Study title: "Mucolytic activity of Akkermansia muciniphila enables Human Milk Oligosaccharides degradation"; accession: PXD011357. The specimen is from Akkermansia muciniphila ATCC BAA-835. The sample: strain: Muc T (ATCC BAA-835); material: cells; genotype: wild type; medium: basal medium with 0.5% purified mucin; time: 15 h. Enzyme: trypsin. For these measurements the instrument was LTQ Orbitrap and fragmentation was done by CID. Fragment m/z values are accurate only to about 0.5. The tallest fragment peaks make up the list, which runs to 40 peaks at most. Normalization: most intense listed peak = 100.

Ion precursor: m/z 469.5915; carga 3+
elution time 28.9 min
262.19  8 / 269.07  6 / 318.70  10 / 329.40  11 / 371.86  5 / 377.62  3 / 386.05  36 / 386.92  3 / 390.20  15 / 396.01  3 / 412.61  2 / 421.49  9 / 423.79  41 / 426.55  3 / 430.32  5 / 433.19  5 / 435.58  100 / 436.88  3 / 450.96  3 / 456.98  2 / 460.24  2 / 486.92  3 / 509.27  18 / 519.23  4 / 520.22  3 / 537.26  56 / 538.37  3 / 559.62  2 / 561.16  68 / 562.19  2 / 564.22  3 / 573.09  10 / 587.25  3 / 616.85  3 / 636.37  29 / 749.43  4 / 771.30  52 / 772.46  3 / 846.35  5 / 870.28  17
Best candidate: RATTMPLVFQSR 99%
Molecular formula: C61H103N19O17S
Explained intensity: 88%
Cleavages seen: 7 of 11
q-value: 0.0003
Observed mass: 1405.753 Da
Stretches of unproven order: R1-T4, S11-R12
Assigned peaks:
262.19  8 [y2] / 269.07  6 [none] / 318.70  10 [y5^2] / 329.40  11 [b3 or b6^2] / 371.86  5 [none] / 377.62  3 [none] / 386.05  36 [b7^2] / 386.92  3 [none] / 390.20  15 [y3] / 396.01  3 [none] / 412.61  2 [none] / 421.49  9 [none] / 423.79  41 [y7^2] / 426.55  3 [none] / 430.32  5 [b4] / 433.19  5 [none] / 435.58  100 [b8^2] / 436.88  3 [none] / 450.96  3 [none] / 456.98  2 [none] / 460.24  2 [none] / 486.92  3 [none] / 509.27  18 [b9^2] / 519.23  4 [y4-18] / 520.22  3 [none] / 537.26  56 [y4] / 538.37  3 [y4 isotope] / 559.62  2 [none] / 561.16  68 [b5] / 562.19  2 [b5 isotope] / 564.22  3 [none] / 573.09  10 [b10^2] / 587.25  3 [none] / 616.85  3 [none] / 636.37  29 [y5] / 749.43  4 [y6] / 771.30  52 [b7] / 772.46  3 [b7 isotope] / 846.35  5 [y7] / 870.28  17 [b8]